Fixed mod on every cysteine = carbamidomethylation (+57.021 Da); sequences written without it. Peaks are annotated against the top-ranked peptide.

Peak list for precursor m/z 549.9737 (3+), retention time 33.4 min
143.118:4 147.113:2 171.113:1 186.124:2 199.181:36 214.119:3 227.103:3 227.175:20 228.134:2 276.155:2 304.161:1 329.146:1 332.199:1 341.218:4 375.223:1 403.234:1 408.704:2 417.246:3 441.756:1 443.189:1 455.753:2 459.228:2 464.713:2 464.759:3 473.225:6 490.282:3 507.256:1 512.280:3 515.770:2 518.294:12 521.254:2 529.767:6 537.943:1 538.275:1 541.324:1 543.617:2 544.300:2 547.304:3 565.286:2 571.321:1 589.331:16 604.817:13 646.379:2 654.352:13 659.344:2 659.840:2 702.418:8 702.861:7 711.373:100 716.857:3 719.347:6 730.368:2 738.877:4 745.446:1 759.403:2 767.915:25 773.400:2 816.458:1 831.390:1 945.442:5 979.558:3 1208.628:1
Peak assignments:
* 711.373 = y13++
* 199.181 = a2
* 767.915 = y14++
* 227.175 = b2
* 604.817 = y11++
* 654.352 = y12++
* 702.861 = y13-NH3++
* 341.218 = b3
* 979.558 = y9
* 490.282 = y9++
* 547.304 = y10++
* 214.119 = int NV
* 512.280 = y14+++
* 186.124 = int NV-CO
* 646.379 = y6
* 544.300 = p-NH3+++
* 759.403 = y14-NH3++
* 228.134 = int LN
* 276.155 = y2
* 147.113 = y1
* 441.756 = y8++
* 443.189 = int NVDN
* 1208.628 = y11
* 375.223 = y3
* 745.446 = y7
* 329.146 = int NVD
Sequences that fit:
1) ILNVDNPHVSAIVEK: 99%
Modifications: none
Formula: C73H122N20O23
Monoisotopic mass: 1646.8992 Da
Precursor error: +0.1 ppm
Intensity explained: 70%
Backbone bonds with an ion: 12 of 14
Observed mass: 1646.899 Da
Order not shown by the fragments: S10-I12

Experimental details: The experiment used HCD for fragmentation. Origin: chemical peptide synthesis.